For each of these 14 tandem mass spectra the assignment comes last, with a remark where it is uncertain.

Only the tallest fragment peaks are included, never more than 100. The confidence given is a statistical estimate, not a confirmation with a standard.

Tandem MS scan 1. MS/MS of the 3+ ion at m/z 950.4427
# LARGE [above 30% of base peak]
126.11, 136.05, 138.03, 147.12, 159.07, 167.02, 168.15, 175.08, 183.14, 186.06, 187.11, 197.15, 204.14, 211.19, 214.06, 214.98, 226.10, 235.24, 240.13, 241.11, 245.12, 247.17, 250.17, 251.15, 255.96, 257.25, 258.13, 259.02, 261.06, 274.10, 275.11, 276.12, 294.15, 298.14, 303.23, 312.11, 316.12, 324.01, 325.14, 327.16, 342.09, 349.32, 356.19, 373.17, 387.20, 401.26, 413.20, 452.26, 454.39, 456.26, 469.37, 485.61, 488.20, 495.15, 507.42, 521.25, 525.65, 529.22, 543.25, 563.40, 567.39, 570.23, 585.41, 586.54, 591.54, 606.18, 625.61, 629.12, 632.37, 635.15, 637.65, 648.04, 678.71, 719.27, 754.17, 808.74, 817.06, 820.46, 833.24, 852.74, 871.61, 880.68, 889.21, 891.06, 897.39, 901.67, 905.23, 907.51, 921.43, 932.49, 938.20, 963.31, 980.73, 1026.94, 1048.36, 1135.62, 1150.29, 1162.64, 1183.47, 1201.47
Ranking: unknown

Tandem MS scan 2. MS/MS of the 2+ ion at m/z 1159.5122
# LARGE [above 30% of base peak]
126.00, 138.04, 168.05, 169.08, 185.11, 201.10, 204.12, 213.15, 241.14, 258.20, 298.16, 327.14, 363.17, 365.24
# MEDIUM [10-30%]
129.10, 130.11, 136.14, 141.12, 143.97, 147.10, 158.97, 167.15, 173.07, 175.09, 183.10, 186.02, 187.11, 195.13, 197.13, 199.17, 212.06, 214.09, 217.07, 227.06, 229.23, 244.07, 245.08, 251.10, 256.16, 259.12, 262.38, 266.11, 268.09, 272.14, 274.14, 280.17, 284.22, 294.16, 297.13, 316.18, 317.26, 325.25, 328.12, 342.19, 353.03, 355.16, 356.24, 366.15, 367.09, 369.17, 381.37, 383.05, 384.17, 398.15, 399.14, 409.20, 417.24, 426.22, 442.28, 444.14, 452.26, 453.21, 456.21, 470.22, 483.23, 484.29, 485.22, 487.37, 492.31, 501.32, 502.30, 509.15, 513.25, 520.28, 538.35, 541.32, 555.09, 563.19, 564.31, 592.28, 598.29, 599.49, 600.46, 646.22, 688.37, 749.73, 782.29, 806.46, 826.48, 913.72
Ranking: none found

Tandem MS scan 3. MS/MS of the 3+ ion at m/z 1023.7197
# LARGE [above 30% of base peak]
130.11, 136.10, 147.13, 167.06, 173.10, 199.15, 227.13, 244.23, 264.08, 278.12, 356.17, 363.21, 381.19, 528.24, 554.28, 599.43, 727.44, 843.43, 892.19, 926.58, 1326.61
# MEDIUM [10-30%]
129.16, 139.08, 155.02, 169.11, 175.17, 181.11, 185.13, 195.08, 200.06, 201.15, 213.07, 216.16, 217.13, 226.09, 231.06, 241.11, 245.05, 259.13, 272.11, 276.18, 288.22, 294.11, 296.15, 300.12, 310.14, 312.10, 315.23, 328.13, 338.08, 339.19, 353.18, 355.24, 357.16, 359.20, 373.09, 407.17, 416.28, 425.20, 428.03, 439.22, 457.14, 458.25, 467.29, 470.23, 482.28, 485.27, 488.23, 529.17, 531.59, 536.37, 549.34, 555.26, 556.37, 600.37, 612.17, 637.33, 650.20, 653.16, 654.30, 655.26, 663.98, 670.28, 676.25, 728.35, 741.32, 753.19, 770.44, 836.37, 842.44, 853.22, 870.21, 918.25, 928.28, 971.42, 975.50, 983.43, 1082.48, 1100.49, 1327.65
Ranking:
1) QDEDS[Phospho]DSEM[Oxidation]GPPTEEPEEEDGAAFSFK [70%]
2) QDEDSDS[Phospho]EM[Oxidation]GPPTEEPEEEDGAAFSFK [25%]
Same sequence; the site is what is uncertain.
Source protein: Matrix-remodeling-associated protein 7 (Mxra7, Q9CZH7)
Protein positions: 90-116
Ion assignments (top candidate): y16²⁺ (892.19), b2-NH3 (227.13), y15²⁺ (843.43), b3-NH3 (356.17), y3 (381.19), y7 (727.44), y12 (1326.61), y3-H2O (363.21), y5 (599.43), y1-NH3 (130.11), b2 (244.23), y4 (528.24), y1 (147.13), y12+i (1327.65), y10 (1100.49), y1-H2O (129.16), y2 (294.11), y9 (971.42), y8 (842.44), b5 (655.26), b6-NH3 (753.19), y12²⁺ (663.98), y6 (670.28), b4 (488.23), b3 (373.09), b2-H2O (226.09), a2 (216.16), y2-H2O (276.18), y10-H2O (1082.48)

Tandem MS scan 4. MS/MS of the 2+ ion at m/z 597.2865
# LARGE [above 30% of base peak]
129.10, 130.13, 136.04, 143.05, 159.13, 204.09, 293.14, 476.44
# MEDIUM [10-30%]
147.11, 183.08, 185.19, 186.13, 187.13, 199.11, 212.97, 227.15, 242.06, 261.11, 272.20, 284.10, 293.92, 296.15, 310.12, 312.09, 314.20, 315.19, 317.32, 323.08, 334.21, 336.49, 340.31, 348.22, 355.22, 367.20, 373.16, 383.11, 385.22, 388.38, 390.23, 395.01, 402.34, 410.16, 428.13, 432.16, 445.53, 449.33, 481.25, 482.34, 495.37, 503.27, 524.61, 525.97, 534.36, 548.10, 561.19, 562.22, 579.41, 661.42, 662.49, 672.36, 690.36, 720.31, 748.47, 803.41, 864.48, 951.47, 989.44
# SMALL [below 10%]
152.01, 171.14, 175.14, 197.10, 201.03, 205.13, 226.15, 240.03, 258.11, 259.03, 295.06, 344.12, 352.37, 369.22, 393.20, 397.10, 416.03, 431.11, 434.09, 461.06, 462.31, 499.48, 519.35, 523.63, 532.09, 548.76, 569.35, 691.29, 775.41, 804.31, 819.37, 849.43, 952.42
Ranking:
1) QNAATM[Oxidation]DGALGK isolated at M+1 [98%]
Modified residues: oxidation on M6
Molecular formula: C47H81N15O19S
Source protein: Cytosolic carboxypeptidase 4 (Agbl1, Q09M05)
Protein positions: 696-707
Ion assignments: y2 (204.09), y1-NH3 (130.13), y1-H2O (129.10), y1 (147.11), b3-H2O (296.15), b3 (314.20), b4-H2O (367.20), b4 (385.22), y4 (388.38), y3 (317.32), b10 (989.44), b2-NH3 (226.15)

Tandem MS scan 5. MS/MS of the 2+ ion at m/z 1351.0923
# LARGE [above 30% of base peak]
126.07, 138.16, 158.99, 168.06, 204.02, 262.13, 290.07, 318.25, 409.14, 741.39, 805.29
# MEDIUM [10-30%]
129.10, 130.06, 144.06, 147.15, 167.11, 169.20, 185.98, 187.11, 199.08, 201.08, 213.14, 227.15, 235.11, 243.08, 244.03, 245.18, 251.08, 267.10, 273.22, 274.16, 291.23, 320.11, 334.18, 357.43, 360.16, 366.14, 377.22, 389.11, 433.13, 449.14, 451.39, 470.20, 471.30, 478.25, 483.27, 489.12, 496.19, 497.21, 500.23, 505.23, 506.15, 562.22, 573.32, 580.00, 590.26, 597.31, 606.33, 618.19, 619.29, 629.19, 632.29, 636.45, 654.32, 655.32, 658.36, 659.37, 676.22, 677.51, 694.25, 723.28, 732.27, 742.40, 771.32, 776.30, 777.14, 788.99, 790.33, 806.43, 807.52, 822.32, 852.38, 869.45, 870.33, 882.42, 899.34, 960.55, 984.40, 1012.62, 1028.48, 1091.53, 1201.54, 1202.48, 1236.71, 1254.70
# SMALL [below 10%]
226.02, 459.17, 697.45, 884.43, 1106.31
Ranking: none found

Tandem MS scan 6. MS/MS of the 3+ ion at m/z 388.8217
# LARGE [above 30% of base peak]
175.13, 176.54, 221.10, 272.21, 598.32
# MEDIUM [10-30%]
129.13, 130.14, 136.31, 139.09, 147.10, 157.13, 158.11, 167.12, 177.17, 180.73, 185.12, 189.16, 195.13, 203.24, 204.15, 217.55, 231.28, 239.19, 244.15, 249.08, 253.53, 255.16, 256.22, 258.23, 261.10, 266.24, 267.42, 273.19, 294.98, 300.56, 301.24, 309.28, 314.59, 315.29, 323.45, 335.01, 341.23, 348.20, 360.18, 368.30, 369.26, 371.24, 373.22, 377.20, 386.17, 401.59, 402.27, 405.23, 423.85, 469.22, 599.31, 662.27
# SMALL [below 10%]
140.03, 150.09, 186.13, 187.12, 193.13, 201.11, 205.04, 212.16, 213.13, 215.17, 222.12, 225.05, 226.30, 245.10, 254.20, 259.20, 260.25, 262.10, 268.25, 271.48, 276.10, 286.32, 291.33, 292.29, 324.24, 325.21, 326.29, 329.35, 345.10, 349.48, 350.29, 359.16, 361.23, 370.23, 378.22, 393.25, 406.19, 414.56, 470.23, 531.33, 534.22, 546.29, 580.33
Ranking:
1) S[Phospho]PTHEM[Oxidation]NPR [60%]
2) SPT[Phospho]HEM[Oxidation]NPR [35%]
Same sequence; the site is what is uncertain.
Source protein: Opalin (Opalin, Q7M750)
Protein positions: 90-98
Ion assignments (top candidate): y2 (272.21), y1 (175.13), y3 (386.17), b2-H3PO4 (167.12), y5 (662.27)

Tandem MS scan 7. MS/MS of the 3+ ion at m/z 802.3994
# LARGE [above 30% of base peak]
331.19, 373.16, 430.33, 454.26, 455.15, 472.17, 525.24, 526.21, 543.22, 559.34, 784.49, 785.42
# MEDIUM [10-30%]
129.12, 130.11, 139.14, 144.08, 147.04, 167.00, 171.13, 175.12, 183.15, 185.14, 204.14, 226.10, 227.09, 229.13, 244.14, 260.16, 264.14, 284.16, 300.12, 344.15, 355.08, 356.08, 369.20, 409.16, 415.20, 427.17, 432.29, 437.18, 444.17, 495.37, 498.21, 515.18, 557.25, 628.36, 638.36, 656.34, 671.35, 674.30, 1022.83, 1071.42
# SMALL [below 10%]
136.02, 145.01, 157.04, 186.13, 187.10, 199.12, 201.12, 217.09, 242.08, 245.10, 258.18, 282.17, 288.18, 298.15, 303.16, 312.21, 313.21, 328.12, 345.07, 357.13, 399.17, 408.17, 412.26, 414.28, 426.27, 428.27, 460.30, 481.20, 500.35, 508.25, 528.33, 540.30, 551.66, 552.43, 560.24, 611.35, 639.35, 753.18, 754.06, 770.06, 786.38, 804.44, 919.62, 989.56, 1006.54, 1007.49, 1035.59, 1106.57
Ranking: no confident match

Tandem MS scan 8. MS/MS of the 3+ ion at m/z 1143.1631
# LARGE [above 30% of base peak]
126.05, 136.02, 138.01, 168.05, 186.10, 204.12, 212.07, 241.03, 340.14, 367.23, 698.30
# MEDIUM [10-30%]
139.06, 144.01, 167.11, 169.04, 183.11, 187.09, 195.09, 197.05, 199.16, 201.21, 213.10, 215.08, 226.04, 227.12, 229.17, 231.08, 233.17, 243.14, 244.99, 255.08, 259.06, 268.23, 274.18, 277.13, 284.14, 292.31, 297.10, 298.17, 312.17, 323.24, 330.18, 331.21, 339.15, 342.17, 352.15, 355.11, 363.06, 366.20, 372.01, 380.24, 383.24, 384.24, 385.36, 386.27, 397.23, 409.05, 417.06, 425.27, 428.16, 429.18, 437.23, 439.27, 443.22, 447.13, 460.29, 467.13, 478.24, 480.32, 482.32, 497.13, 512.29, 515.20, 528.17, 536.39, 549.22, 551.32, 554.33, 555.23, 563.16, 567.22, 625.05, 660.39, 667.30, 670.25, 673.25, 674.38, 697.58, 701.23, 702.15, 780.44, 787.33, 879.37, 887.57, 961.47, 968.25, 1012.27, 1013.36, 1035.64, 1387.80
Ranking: unknown

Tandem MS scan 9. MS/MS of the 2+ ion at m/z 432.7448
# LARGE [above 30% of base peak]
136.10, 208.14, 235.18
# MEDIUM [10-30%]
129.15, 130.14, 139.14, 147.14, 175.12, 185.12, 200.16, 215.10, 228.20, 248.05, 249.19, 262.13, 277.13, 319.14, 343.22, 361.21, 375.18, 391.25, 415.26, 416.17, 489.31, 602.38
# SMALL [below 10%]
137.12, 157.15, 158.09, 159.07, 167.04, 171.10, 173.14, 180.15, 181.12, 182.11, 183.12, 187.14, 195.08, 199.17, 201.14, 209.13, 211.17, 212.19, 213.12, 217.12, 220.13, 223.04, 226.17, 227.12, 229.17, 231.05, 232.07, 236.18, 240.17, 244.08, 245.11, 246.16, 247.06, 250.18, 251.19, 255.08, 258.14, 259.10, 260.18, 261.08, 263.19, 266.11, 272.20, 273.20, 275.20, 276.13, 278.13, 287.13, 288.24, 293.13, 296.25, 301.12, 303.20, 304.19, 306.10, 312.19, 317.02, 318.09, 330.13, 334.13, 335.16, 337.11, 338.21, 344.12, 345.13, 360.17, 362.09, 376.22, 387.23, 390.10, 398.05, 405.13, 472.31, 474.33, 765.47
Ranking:
1) KVNM[Oxidation]ISR isolated at M+1 [50%]
2) VYLQDVK [20%]
3) VKM[Oxidation]GGTVR isolated at M+1 [10%]
Ion assignments (top candidate): b2 (228.20), y1 (175.12), y2 (262.13), b4 (489.31), y3 (375.18), b5 (602.38), a2 (200.16), b4-NH3 (472.31), b2-NH3 (211.17), y1-NH3 (158.09), y1-H2O (157.15)

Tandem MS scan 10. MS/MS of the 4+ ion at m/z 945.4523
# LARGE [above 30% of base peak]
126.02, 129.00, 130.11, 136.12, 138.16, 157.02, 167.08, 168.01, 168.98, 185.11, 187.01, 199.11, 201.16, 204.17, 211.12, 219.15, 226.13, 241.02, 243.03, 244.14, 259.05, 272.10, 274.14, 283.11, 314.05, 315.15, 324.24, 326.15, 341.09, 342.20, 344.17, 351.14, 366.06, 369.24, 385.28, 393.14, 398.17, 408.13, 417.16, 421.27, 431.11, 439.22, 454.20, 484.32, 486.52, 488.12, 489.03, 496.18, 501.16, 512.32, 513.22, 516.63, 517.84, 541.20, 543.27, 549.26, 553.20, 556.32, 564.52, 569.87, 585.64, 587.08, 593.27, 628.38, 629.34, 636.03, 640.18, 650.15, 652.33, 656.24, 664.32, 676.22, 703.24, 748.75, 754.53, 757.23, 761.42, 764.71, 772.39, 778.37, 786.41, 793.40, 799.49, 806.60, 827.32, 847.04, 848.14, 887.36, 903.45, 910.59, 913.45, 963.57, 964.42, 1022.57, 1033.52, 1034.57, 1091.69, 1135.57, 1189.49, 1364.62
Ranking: none found

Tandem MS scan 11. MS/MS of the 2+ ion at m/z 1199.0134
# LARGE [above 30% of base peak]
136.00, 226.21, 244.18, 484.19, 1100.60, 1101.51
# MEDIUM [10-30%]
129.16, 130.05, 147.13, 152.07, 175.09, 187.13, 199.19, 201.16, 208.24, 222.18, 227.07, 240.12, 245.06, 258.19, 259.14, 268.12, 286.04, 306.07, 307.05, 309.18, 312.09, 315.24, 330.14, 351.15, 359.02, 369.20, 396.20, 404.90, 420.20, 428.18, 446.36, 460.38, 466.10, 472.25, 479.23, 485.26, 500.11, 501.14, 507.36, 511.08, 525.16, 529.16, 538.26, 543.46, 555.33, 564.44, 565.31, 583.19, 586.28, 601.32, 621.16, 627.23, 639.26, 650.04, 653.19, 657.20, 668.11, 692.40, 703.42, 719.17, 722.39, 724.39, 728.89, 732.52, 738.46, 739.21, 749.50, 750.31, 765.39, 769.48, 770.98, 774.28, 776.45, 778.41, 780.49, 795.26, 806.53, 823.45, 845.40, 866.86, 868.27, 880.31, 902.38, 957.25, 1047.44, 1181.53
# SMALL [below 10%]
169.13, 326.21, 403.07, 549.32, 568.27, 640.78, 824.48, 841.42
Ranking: no reliable match

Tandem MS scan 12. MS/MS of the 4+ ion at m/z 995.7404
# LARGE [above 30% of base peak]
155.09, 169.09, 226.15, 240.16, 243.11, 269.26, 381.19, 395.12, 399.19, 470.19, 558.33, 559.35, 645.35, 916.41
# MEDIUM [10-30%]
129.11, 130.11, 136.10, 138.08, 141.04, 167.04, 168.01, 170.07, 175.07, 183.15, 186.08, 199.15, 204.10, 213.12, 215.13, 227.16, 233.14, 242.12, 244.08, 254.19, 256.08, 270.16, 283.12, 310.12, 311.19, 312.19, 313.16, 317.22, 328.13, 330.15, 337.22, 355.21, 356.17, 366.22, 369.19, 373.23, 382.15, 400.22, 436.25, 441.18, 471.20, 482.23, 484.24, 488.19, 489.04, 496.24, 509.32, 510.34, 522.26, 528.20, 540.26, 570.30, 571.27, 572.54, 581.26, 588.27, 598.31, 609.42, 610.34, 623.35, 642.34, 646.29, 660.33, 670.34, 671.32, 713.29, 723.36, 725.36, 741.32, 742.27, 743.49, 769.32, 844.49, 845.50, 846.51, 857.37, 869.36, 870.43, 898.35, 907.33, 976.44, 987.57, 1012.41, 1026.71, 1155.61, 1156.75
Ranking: none found

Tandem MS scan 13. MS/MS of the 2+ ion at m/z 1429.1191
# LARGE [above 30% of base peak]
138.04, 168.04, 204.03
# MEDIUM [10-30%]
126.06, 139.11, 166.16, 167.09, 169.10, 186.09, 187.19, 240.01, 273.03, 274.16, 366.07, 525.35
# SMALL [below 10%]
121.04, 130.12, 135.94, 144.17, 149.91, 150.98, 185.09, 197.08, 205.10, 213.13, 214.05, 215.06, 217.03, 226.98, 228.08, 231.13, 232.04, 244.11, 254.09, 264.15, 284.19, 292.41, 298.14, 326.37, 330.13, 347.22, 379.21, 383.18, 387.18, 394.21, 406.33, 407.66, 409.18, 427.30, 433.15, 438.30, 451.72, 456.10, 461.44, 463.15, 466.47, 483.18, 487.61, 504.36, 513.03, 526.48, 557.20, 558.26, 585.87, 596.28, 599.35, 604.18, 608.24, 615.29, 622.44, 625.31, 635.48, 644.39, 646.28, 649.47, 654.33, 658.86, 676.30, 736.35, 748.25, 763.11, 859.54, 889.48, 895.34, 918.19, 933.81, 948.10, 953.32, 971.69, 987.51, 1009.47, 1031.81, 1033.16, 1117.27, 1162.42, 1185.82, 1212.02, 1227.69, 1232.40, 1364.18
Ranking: unidentified

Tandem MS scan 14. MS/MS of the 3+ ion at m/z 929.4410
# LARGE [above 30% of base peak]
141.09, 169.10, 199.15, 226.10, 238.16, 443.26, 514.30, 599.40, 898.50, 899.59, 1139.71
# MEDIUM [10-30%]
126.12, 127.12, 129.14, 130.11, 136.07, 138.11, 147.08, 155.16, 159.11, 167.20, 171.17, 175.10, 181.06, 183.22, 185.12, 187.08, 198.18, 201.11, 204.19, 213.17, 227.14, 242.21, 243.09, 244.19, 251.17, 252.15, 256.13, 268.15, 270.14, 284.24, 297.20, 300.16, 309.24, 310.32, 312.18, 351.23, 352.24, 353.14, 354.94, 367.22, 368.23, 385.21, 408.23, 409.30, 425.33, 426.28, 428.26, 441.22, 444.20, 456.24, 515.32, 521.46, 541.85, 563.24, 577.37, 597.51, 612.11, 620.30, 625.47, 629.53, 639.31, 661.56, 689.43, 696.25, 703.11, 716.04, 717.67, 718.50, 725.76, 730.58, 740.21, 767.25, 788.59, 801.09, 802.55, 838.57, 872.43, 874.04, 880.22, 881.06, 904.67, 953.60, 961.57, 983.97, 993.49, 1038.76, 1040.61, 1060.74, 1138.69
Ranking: not identified

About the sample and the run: This one is from Mus musculus. The mass spectrometer was Orbitrap Fusion Lumos. The fragment scans are low resolution (about ±0.5 m/z).